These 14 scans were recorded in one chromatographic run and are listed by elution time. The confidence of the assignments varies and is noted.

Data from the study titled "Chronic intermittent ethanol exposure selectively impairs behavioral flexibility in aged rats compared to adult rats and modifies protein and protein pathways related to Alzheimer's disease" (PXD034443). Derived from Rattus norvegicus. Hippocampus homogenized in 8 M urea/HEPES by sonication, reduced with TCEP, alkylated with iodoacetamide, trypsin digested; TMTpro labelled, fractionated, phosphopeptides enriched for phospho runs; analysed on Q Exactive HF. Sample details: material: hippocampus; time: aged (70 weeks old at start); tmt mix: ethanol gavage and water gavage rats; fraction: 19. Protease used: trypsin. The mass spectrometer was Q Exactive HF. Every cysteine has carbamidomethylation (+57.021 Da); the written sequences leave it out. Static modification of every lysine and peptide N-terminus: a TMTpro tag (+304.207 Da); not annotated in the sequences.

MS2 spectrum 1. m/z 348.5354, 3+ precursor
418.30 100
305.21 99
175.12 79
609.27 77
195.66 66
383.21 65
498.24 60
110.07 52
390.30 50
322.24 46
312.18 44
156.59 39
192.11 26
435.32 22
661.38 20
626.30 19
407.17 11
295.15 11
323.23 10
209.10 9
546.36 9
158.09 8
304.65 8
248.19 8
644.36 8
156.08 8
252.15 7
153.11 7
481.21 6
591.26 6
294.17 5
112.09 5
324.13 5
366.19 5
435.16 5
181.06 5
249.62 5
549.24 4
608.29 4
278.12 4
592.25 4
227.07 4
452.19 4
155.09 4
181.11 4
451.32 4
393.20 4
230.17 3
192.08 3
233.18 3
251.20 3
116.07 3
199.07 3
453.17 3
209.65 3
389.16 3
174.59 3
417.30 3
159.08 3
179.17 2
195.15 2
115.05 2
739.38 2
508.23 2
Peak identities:
  175.12 y1
  312.18 y2
  156.59 y2 2+
  383.21 y3
  192.11 y3 2+
  498.24 y4
  249.62 y4 2+
  626.30 y6
  418.30 b1
  546.36 b3
  661.38 b4
  158.09 y1-NH3
  294.17 y2-H2O
  295.15 y2-NH3
  366.19 y3-NH3
  481.21 y4-NH3
  608.29 y6-H2O
  609.27 y6-NH3
  304.65 y6-H2O 2+
  390.30 a1
  181.11 AH-CO internal
  209.10 AH internal
  324.13 DAH internal
  110.07 H immonium
  112.09 R-NH3 immonium
  305.21 whole tag
Candidate: IGADAHR
Assignment confidence: 75%
Lower-ranked matches: none

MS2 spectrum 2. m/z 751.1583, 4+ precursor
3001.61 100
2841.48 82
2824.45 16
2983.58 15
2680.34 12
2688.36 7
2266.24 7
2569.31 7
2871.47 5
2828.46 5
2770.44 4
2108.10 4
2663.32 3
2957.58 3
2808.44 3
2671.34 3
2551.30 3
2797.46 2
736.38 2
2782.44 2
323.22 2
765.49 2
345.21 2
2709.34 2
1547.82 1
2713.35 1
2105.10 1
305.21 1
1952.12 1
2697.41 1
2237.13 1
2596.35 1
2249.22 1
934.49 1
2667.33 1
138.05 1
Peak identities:
  765.49 y4
  1952.12 y11
  2266.24 y14
  2596.35 y17
  736.38 b4
  2108.10 b13
  2237.13 b14
  2551.30 b17
  2249.22 y14-NH3
  3001.61 prec
  305.21 whole tag
Candidate: TQSN(deam)NAENKRPEEETGRK
Assignment confidence: 65%
Lower-ranked matches: none

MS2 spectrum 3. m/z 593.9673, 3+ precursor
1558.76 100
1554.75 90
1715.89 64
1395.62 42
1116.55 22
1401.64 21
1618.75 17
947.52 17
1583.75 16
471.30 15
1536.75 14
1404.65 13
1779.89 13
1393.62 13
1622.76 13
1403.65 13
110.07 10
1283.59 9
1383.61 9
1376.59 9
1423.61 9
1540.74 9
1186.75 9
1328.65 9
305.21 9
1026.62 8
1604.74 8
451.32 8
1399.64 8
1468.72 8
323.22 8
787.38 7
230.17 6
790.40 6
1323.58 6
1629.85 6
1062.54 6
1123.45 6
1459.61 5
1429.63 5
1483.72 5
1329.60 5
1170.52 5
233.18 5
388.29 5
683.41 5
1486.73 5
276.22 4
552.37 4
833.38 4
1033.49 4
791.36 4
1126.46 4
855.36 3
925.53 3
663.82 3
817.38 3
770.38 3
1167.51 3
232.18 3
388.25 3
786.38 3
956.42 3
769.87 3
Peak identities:
  451.32 y1
  552.37 y2
  683.41 y3
  947.52 y5
  1062.54 y6
  1328.65 y8
  833.38 b4
  1033.49 b6-CH4SO
  1779.89 prec
  110.07 H immonium
  305.21 whole tag
Candidate: M(ox)HEDIEMTK with a sodium ion in place of a proton (+21.982 Da) (unlocalised)
Assignment confidence: 40%
Lower-ranked matches: none

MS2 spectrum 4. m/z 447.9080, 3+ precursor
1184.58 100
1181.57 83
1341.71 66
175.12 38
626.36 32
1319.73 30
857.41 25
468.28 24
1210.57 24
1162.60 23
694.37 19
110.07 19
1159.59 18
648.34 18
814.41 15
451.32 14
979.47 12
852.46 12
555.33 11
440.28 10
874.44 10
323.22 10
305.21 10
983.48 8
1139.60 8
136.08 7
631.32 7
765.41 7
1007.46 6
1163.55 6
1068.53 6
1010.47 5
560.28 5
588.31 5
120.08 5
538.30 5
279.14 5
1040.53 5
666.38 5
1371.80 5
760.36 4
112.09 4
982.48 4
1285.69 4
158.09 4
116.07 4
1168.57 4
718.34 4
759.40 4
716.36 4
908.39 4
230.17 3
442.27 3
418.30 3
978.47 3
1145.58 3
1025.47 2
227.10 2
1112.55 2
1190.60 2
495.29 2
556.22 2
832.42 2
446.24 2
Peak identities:
  175.12 y1
  555.33 y5
  626.36 y6
  874.44 y8
  468.28 b1
  716.36 b3
  1068.53 b7
  158.09 y1-NH3
  538.30 y5-NH3
  760.36 y7-NH3
  857.41 y8-NH3
  440.28 a1
  1040.53 a7
  1341.71 prec
  112.09 R-NH3 immonium
  136.08 Y immonium
  305.21 whole tag
Candidate: YPEAPPSVR with a sodium ion in place of a proton (+21.982 Da) (unlocalised)
Assignment confidence: 90%
Lower-ranked matches: none

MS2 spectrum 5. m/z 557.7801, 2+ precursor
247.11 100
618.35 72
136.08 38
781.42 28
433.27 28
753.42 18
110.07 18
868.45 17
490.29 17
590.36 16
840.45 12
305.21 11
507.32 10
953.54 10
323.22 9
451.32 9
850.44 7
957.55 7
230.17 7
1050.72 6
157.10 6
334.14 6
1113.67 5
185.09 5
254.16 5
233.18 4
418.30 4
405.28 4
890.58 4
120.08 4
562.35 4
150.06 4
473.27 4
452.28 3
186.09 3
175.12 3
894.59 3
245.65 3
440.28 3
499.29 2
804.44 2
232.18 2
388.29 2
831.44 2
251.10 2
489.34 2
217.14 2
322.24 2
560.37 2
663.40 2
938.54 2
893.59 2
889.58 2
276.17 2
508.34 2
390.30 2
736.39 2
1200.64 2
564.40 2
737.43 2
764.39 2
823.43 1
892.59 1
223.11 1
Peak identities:
  150.06 y1
  247.11 y2
  334.14 y3
  433.27 b1
  490.29 b2
  618.35 b3
  781.42 b4
  868.45 b5
  473.27 b2-NH3
  764.39 b4-NH3
  850.44 b5-H2O
  405.28 a1
  590.36 a3
  753.42 a4
  840.45 a5
  157.10 SP-CO internal
  185.09 SP internal
  186.09 GQ internal
  223.11 YS-CO internal
  251.10 YS internal
  136.08 Y immonium
  305.21 whole tag
Candidate: QGQYSPM
Assignment confidence: 99%
Lower-ranked matches: none
Monoisotopic mass: 1113.5449 Da | Bonds covered: 6 of 6

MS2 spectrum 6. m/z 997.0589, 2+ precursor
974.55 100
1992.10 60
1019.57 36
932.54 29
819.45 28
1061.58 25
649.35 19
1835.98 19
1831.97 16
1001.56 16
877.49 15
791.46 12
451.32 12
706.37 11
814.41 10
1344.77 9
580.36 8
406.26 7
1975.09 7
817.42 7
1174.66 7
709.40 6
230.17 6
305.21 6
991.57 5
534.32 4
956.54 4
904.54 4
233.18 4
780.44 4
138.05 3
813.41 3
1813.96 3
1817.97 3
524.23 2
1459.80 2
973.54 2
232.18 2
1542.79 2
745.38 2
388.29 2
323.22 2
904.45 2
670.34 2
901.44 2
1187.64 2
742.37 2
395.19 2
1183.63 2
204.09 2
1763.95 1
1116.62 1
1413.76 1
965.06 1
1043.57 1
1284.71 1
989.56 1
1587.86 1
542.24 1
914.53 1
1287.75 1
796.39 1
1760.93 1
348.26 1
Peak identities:
  451.32 y1
  580.36 y2
  709.40 y3
  780.44 y4
  877.49 y5
  974.55 y6
  1061.58 y7
  1174.66 y8
  1287.75 y9
  1344.77 y10
  1459.80 y11
  1587.86 y12
  406.26 b1
  534.32 b2
  649.35 b3
  706.37 b4
  819.45 b5
  932.54 b6
  1019.57 b7
  1116.62 b8
  1284.71 b10
  1413.76 b11
  1542.79 b12
  956.54 y6-H2O
  1043.57 y7-H2O
  914.53 b6-H2O
  1001.56 b7-H2O
  791.46 a5
  904.54 a6
  991.57 a7
  395.19 PPAE internal
  524.23 PPAEE internal
  305.21 whole tag
Candidate: TQN(deam)GLLSPPAEEK
Assignment confidence: 99%
Lower-ranked matches: none
Monoisotopic mass: 1992.1025 Da | Bonds covered: 12 of 12 | Taxon: Rattus norvegicus

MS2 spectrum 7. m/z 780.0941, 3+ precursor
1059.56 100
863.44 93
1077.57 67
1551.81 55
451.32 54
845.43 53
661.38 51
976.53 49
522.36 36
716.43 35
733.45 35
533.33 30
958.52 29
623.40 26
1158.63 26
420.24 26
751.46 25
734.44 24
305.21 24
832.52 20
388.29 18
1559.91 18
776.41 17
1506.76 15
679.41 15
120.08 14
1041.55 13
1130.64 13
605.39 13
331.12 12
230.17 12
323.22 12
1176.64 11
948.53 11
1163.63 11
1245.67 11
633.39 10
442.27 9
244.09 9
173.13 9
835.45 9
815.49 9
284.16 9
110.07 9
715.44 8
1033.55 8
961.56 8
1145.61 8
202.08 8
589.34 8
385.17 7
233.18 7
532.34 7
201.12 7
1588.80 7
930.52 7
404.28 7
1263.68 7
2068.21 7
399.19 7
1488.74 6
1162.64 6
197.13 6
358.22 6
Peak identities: nothing assigned
Candidate: unknown

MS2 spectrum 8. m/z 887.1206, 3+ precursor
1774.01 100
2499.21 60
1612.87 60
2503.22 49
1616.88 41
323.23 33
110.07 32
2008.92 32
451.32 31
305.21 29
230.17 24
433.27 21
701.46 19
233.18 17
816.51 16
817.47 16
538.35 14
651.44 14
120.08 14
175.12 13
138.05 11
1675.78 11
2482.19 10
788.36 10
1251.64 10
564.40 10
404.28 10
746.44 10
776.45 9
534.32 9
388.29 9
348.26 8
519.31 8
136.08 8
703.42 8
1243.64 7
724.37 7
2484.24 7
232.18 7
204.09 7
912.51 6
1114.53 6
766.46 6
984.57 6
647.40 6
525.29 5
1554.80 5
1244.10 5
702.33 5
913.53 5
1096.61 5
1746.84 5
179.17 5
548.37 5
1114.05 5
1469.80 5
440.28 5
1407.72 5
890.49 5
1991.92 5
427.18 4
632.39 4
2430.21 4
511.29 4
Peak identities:
  451.32 y1
  538.35 y2
  651.44 y3
  766.46 y4
  913.53 y5
  984.57 y6
  1114.05 y17 2+
  433.27 b1
  534.32 b2
  647.40 b3
  776.45 b4
  890.49 b5
  1675.78 b12
  1746.84 b13
  2008.92 b15
  120.08 F immonium
  136.08 Y immonium
  305.21 whole tag
Candidate: QTIENSQGAYQEAFDISK plus a sodium ion in place of a proton (+21.982 Da), site not determined
Assignment confidence: 90%
Lower-ranked matches: none
Taxon: Rattus norvegicus

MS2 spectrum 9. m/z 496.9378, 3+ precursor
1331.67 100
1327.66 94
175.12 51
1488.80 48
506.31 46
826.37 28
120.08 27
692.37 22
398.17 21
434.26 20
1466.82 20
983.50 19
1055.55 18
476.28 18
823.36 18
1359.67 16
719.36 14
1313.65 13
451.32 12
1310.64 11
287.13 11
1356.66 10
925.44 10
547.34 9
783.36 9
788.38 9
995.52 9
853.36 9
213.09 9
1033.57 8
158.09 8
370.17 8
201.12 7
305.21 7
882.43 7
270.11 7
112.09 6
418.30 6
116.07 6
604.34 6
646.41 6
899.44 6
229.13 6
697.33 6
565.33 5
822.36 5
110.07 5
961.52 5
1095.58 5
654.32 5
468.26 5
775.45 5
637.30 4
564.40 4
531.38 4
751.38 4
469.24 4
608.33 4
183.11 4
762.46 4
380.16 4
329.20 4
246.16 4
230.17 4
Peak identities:
  175.12 y1
  246.16 y2
  506.31 y4
  692.37 y6
  1055.55 y9
  434.26 b1
  547.34 b2
  646.41 b3
  983.50 b6
  158.09 y1-NH3
  229.13 y2-NH3
  826.37 y7-NH3
  925.44 y8-NH3
  1488.80 prec
  112.09 R-NH3 immonium
  120.08 F immonium
  305.21 whole tag
Candidate: ELVEADLFAR plus a sodium ion in place of a proton (+21.982 Da), site not determined
Assignment confidence: 90%
Lower-ranked matches: none

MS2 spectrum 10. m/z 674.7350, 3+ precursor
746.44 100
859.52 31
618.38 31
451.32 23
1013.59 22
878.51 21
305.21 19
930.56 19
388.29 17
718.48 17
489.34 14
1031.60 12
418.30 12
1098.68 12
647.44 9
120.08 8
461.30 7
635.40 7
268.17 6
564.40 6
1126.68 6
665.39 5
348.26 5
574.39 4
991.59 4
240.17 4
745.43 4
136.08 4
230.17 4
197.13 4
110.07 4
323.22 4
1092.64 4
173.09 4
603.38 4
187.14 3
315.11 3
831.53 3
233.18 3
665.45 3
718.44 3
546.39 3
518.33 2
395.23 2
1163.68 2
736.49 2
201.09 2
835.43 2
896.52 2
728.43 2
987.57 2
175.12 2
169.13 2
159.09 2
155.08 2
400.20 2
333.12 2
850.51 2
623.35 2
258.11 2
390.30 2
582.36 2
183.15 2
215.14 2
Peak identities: nothing assigned
Candidate: no reliable match

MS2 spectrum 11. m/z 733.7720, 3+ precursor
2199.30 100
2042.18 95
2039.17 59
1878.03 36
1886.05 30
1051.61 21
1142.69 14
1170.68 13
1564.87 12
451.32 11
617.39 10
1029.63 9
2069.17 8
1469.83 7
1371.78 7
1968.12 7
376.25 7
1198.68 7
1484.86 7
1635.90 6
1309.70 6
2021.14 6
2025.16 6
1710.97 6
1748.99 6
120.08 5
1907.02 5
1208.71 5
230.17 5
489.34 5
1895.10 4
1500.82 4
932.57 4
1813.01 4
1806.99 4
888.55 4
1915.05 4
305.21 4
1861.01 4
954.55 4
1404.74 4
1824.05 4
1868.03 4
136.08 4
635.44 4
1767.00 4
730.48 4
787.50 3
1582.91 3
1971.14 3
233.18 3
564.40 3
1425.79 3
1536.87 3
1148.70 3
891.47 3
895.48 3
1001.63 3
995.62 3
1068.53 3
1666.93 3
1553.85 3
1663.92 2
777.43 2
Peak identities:
  451.32 y1
  564.40 y2
  635.44 y3
  954.55 y6
  1051.61 y7
  1198.68 y8
  1469.83 y11
  1582.91 y12
  1710.97 y13
  1824.05 y14
  376.25 b1
  489.34 b2
  617.39 b3
  730.48 b4
  787.50 b5
  888.55 b6
  1001.63 b7
  1148.70 b8
  1564.87 b12
  1635.90 b13
  1748.99 b14
  1536.87 a12
  2199.30 prec
  120.08 F immonium
  305.21 whole tag
Candidate: ALQLGTLFPPAEALK with a sodium ion in place of a proton (+21.982 Da); the site is not settled
Assignment confidence: 90%
Lower-ranked matches: none
Taxon: Rattus norvegicus

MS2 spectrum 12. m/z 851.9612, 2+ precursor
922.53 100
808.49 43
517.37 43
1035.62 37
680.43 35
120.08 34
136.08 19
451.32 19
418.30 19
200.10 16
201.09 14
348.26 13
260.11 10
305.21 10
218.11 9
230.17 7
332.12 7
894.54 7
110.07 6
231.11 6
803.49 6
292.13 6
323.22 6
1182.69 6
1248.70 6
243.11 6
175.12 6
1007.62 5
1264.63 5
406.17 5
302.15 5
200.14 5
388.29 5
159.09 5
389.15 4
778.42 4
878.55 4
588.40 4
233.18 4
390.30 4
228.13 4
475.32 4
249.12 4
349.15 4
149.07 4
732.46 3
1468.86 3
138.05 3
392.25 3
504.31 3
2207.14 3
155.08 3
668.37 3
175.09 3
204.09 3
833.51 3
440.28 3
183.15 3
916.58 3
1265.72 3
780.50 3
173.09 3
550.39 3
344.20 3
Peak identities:
  218.11 y2
  349.15 y3
  418.30 b1
  517.37 b2
  680.43 b3
  808.49 b4
  922.53 b5
  1035.62 b6
  1182.69 b7
  200.10 y2-H2O
  201.09 y2-NH3
  332.12 y3-NH3
  1265.72 b8-H2O
  390.30 a1
  780.50 a4
  894.54 a5
  1007.62 a6
  155.08 TA-H2O internal
  173.09 TA internal
  200.14 NI-CO internal
  228.13 NI internal
  231.11 FT-H2O internal
  243.11 QN internal
  249.12 FT internal
  260.11 MQ internal
  292.13 YQ internal
  406.17 YQN internal
  120.08 F immonium
  136.08 Y immonium
  305.21 whole tag
Candidate: LVYQNIFTAMQA
Assignment confidence: 99%
Lower-ranked matches: none
Monoisotopic mass: 1701.9085 Da | Bonds covered: 9 of 11

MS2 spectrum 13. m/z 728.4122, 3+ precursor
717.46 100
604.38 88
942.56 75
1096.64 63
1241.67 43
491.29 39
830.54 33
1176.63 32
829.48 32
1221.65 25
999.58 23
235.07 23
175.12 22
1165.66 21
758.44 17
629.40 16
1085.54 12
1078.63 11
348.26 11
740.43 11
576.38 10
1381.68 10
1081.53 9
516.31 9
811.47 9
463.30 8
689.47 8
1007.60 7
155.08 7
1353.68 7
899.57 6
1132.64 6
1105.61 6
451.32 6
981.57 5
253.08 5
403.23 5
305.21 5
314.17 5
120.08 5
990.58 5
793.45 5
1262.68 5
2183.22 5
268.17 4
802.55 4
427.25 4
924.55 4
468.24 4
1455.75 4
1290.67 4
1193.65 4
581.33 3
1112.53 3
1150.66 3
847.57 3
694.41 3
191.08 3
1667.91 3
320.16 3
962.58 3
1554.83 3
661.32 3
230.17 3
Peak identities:
  175.12 y1
  403.23 y3
  516.31 y4
  629.40 y5
  758.44 y6
  829.48 y7
  942.56 y8
  999.58 y9
  1096.64 y10
  1193.65 y11
  1353.68 y12
  491.29 b1
  604.38 b2
  717.46 b3
  830.54 b4
  990.58 b5
  1241.67 b8
  1554.83 b11
  1667.91 b12
  740.43 y6-H2O
  811.47 y7-H2O
  924.55 y8-H2O
  981.57 y9-H2O
  1078.63 y10-H2O
  1176.63 y11-NH3
  463.30 a1
  576.38 a2
  689.47 a3
  802.55 a4
  962.58 a5
  2183.22 prec
  155.08 PG internal
  268.17 PGL internal
  314.17 LAE internal
  427.25 LAEI internal
  468.24 PGLAE internal
  581.33 PGLAEI internal
  305.21 whole tag
Candidate: WLLLCN(-nh3)PGLAEIIVER
Assignment confidence: 90%
Lower-ranked matches: none
Monoisotopic mass: 2182.2145 Da | Bonds covered: 14 of 15 | Taxon: Rattus norvegicus

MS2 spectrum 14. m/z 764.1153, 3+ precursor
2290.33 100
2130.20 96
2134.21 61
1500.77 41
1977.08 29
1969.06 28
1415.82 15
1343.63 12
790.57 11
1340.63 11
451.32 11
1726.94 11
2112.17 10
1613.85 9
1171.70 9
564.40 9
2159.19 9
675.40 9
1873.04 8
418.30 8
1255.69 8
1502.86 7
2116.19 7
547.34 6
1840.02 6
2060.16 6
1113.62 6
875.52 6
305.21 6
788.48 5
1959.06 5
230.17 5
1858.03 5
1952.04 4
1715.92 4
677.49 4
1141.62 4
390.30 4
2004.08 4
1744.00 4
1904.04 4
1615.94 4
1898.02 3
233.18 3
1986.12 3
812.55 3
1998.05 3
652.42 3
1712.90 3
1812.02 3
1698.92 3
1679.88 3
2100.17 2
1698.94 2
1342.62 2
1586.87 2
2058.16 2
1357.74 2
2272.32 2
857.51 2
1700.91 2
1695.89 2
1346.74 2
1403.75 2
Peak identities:
  451.32 y1
  564.40 y2
  677.49 y3
  790.57 y4
  1171.70 y7
  1415.82 y9
  1502.86 y10
  1615.94 y11
  1744.00 y12
  1873.04 y13
  418.30 b1
  547.34 b2
  675.40 b3
  788.48 b4
  875.52 b5
  1500.77 b10
  1613.85 b11
  1726.94 b12
  1840.02 b13
  857.51 b5-H2O
  1346.74 b9-NH3
  390.30 a1
  1698.94 a12
  1812.02 a13
  2290.33 prec
  305.21 whole tag
Candidate: IEQLSPFPFDLLLK + a sodium ion in place of a proton (+21.982 Da) (site open)
Assignment confidence: 90%
Lower-ranked matches: none